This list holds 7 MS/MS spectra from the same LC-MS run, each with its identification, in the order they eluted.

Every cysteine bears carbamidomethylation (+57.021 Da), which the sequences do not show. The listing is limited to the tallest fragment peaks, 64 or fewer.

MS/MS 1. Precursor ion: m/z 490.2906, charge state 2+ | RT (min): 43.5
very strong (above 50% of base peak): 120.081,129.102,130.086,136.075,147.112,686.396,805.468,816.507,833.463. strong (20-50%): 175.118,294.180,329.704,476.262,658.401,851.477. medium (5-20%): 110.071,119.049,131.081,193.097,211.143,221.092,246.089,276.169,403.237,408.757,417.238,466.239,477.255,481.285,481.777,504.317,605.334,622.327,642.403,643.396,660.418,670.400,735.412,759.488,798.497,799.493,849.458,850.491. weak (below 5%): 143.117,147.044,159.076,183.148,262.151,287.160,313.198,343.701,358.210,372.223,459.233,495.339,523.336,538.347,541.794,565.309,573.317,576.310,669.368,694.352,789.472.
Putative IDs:
#1 YGVRPLFK | 0.99
Identified fragments:
F immonium: 120.081
y1-H2O: 129.102
y1-NH3: 130.086
Y immonium: 136.075
y1: 147.112
internal PL-CO: 183.148
a2: 193.097
internal PL: 211.143
b2: 221.092
y2-H2O: 276.169
b5^2+: 287.160
y2: 294.180
internal GVR: 313.198
b6^2+: 343.701
internal PLF: 358.210
y7^2+: 408.757
b7^2+: 417.238
b4-NH3: 459.233
b4: 476.262
prec-H2O^2+: 481.285
prec-NH3^2+: 481.777
y4: 504.317
b5: 573.317
y5-NH3: 643.396
a6: 658.401
y5: 660.418
b6-NH3: 669.368
b6: 686.396
y6: 759.488
a7: 805.468
y7: 816.507
b7: 833.463

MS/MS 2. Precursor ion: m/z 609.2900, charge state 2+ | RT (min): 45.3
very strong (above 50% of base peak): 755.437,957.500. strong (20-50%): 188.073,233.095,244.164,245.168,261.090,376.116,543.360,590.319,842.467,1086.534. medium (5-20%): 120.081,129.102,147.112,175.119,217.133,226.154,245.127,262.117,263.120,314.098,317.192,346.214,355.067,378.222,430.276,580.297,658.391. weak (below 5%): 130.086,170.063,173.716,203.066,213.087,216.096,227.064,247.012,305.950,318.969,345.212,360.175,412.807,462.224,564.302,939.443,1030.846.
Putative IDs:
#1 MEDSPDLLAAR | 0.90
Identified fragments:
y1: 175.119
internal DS: 203.066
internal PD: 213.087
a2: 233.095
b2: 261.090
y3: 317.192
b3: 376.116
y7^2+: 378.222
y4: 430.276
y5: 543.360
y6: 658.391
y7: 755.437
y8: 842.467
y9: 957.500
y10: 1086.534

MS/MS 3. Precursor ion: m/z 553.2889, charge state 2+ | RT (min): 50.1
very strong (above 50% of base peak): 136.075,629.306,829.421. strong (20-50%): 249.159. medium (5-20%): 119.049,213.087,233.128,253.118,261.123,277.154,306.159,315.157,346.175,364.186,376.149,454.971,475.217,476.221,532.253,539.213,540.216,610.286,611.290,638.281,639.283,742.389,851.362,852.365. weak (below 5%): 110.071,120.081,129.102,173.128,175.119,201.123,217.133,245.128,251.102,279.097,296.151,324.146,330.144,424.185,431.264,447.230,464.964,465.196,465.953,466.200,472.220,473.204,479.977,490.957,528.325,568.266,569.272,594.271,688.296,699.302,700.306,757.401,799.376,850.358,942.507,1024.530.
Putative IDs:
#1 YLSLPPEMR | 0.99
Identified fragments:
Y immonium: 136.075
internal LS-CO: 173.128
y1: 175.119
internal LS: 201.123
a2: 249.159
b2: 277.154
y2: 306.159
y5^2+: 315.157
b3-H2O: 346.175
b3: 364.186
y4: 532.253
y5-H2O: 611.290
y5: 629.306
y6: 742.389
y7: 829.421
y8: 942.507

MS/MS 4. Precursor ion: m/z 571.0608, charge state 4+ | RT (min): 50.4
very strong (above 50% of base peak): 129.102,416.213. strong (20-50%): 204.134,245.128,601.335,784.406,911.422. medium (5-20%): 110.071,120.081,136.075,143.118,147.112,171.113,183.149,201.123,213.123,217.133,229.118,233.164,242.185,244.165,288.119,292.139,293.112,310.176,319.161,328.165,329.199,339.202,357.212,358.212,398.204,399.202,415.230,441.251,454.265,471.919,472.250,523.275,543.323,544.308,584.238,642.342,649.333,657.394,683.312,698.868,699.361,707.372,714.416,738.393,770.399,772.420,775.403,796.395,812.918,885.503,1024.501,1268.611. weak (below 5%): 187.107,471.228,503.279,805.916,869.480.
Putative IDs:
#1 KVEPFLPGHYEVLDLKPN(deam)GK | 0.99
Identified fragments:
H immonium: 110.071
F immonium: 120.081
y1-H2O: 129.102
Y immonium: 136.075
y1: 147.112
y2-NH3: 187.107
internal VE-CO: 201.123
y2: 204.134
internal PF-CO: 217.133
internal VE: 229.118
internal LK: 242.185
internal PF: 245.128
internal PGH: 292.139
internal YE: 293.112
y3: 319.161
y6^2+: 329.199
b3-H2O: 339.202
b3: 357.212
internal PFL: 358.212
y4-H2O: 398.204
y4: 416.213
b4: 454.265
y12^3+: 471.919
y12^3+ 13C: 472.250
b9^2+: 503.279
y14^3+: 523.275
y5: 544.308
b5: 601.335
y17^3+: 642.342
b11^2+: 649.333
y6: 657.394
internal PGHYEV: 683.312
b12^2+: 698.868
y12^2+: 707.372
b6: 714.416
y7: 772.420
y14-H2O^2+: 775.403
y14^2+: 784.406
b14^2+: 812.918
y8: 885.503

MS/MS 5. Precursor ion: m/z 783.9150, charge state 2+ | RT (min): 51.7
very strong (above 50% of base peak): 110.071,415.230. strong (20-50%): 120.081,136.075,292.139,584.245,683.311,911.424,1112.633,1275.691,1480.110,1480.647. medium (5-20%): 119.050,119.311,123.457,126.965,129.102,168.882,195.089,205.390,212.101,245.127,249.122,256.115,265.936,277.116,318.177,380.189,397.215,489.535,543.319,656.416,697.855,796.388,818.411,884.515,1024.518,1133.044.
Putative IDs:
#1 PGHYEVLDLKPNGK | 0.99
Identified fragments:
H immonium: 110.071
y1-H2O: 129.102
Y immonium: 136.075
internal GH: 195.089
internal PN: 212.101
b3: 292.139
y3: 318.177
y4-H2O: 397.215
y4: 415.230
y5: 543.319
b5: 584.245
y6: 656.416
b6: 683.311
b7: 796.388
y8: 884.515
b8: 911.424
b9: 1024.518
y10: 1112.633
y11: 1275.691

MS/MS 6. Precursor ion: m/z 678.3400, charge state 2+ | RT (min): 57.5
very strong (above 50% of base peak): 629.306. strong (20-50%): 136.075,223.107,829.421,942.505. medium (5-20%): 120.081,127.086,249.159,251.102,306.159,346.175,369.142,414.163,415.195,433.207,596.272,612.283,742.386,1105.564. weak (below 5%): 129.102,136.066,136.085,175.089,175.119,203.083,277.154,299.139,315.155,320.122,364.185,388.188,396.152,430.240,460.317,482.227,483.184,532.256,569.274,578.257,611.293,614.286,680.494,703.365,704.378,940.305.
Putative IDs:
#1 SYYLSLPPEMR | 0.90
Identified fragments:
Y immonium: 136.075
y1: 175.119
a2: 223.107
internal YL-CO: 249.159
b2: 251.102
internal YL: 277.154
y2: 306.159
y5^2+: 315.155
internal YLS-H2O: 346.175
internal YLS: 364.185
b3-H2O: 396.152
b3: 414.163
y4: 532.256
b5-H2O: 596.272
y5-H2O: 611.293
y5-NH3: 612.283
b5: 614.286
y5: 629.306
y6: 742.386
y7: 829.421
y8: 942.505
y9: 1105.564

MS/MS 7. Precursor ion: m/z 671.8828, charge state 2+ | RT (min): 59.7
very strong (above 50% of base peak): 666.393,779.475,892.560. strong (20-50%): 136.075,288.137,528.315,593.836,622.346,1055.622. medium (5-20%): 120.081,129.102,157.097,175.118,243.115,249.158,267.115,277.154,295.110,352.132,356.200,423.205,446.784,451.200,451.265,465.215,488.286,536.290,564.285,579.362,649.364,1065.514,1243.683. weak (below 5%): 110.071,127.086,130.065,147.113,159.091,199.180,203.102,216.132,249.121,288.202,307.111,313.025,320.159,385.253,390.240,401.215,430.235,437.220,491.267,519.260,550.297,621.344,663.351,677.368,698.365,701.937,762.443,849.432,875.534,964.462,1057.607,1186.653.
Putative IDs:
#1 VGMYLISKYIR | 0.99
Identified fragments:
a2: 129.102
Y immonium: 136.075
b2: 157.097
y1: 175.118
internal SK: 216.132
internal YL-CO: 249.158
internal MY-CO: 267.115
internal YL: 277.154
b3: 288.137
y2: 288.202
internal MY: 295.110
internal GMY: 352.132
y6^2+: 390.240
a4: 423.205
y7^2+: 446.784
b4: 451.200
y3: 451.265
internal GMYL: 465.215
y8^2+: 528.315
a5: 536.290
b5: 564.285
y4: 579.362
y9^2+: 593.836
y10^2+: 622.346
y5-NH3: 649.364
y5: 666.393
b6: 677.368
y6-NH3: 762.443
y6: 779.475
y7-NH3: 875.534
y7: 892.560
y8: 1055.622
y9: 1186.653
y10: 1243.683

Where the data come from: Species sampled: Homo sapiens. Fragmentation type: HCD.